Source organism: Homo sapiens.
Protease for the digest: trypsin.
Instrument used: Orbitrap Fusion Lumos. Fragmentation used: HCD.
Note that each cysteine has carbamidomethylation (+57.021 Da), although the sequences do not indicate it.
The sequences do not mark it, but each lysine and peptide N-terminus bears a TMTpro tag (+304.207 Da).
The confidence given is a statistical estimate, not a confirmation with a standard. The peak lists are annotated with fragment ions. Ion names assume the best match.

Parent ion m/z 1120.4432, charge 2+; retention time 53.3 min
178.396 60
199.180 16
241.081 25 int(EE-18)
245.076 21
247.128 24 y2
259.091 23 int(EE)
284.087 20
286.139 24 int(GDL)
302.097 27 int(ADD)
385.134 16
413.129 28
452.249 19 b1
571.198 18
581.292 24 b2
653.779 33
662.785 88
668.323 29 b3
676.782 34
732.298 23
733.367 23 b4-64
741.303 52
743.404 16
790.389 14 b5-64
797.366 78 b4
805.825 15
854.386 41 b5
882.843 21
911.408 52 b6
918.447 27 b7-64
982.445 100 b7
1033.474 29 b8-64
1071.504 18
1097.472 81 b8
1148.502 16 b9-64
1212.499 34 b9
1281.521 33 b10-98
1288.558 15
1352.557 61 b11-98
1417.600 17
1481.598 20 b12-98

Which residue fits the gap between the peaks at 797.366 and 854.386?
Difference 57.020, in line with glycine (G) (residue mass 57.021).

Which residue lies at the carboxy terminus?
That is aspartate (D).

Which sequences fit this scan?
M[Oxidation]ESEGGADDS[Phospho]AEEGDLLD
Estimated probability: 99%

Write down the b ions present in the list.
b1, b2, b3, b4, b5, b6, b7, b8 and b9.

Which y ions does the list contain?
y2.

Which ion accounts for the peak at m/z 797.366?
The ion b4 accounts for m/z 797.366: the first 4 residues (MESE), charge 1+.

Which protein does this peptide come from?
Heterogeneous nuclear ribonucleoproteins C1/C2 (HNRNPC, P07910), residues 251 to 268.